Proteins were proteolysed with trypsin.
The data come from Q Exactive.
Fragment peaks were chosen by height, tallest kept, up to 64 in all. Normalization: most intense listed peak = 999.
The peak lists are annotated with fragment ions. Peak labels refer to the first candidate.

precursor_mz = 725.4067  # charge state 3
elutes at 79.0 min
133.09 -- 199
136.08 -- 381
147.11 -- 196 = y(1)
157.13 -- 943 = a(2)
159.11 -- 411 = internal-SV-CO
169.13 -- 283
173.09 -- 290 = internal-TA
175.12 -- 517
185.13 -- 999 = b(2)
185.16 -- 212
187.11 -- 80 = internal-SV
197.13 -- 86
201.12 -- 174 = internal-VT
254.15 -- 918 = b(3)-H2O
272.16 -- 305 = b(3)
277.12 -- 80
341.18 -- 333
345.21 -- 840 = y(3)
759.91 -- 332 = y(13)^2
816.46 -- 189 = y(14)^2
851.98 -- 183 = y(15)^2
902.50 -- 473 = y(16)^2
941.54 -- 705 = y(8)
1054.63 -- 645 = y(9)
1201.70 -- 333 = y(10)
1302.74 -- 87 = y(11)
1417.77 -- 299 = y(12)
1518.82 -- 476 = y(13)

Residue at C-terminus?
Residue: lysine (K).

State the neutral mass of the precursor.
2173.198 Da = 3 × (m/z − 1.00728).

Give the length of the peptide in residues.
20 residues in total.

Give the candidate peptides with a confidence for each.
IASVTAITDTFITERPIPTK
Certainty: high, 99%

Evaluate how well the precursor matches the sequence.
Referenced to the computed m/z of 725.4071, the error is -0.5 ppm.

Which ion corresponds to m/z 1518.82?
The ion at m/z 1518.82 is y(13), corresponding to the last 13 residues (TDTFITERPIPTK), charge 1+.